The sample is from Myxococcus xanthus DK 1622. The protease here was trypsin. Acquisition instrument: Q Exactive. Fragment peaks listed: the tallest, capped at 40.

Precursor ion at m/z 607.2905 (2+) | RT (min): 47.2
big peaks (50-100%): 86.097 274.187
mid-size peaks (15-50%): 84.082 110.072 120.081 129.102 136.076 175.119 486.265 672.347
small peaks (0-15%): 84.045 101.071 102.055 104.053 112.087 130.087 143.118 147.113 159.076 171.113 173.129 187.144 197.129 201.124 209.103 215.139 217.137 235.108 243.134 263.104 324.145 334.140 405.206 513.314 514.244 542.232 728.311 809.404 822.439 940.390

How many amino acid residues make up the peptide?
It contains 10 residues.

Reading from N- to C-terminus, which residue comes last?
Arginine (R).

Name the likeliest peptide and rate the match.
FDAAHWPDVR [99%]

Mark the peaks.
110.072 imm. H
112.087 imm. R-NH3
120.081 imm. F
175.119 y1
209.103 int(AH)
235.108 a2
263.104 b2
274.187 y2
324.145 int(HW)
334.140 b3
405.206 y6++
486.265 y4
514.244 a5
542.232 b5
672.347 y5
728.311 b6
809.404 y6
940.390 b8

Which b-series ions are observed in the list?
b2, b3, b5, b6 and b8.

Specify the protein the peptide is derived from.
diphosphomevalonate decarboxylase (mvaD, Q1D2F0), residues 171 to 180.

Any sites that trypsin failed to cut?
It has none.

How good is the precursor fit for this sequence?
Against the calculated m/z of 607.2911, the error is -1.0 ppm.